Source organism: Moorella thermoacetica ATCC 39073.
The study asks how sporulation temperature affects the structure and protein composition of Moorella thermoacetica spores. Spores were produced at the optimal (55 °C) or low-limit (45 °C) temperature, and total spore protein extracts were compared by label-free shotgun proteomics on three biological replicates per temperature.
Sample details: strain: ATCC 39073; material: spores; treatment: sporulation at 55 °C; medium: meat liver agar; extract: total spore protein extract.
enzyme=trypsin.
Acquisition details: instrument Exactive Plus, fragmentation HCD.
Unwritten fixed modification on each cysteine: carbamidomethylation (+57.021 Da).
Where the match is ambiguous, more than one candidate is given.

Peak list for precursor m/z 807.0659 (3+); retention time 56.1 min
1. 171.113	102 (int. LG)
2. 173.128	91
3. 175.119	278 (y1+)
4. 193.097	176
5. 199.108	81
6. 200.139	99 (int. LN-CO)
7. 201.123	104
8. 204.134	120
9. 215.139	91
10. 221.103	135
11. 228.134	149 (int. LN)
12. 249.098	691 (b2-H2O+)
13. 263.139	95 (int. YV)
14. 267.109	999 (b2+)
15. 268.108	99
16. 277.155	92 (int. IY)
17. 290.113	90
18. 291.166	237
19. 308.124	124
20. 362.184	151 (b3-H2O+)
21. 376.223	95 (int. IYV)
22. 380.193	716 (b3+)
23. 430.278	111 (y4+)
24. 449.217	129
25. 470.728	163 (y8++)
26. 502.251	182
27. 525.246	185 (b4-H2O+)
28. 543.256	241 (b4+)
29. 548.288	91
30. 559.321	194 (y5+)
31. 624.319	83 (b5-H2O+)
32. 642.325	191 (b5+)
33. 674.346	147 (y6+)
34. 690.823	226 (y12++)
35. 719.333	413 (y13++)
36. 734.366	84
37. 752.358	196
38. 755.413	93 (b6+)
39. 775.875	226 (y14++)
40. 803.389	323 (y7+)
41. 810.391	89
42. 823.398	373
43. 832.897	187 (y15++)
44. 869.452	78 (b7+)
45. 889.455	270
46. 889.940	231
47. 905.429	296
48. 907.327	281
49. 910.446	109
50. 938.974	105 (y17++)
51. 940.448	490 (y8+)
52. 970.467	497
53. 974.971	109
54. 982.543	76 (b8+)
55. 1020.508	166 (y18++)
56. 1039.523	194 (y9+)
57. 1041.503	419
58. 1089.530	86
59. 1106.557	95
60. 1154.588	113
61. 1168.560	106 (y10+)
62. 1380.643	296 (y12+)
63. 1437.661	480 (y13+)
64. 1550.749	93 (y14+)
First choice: EHIYVLNLGPDEVHEDEAALR (very strong)
PTMs: none; Calculated mass: 2418.1816 Da; Precursor mass error: -2.3 ppm; Explained intensity: 63%; Bonds covered: 16 of 20; Residues whose order the peaks leave open: E1-H2, P10-D11, A18-L20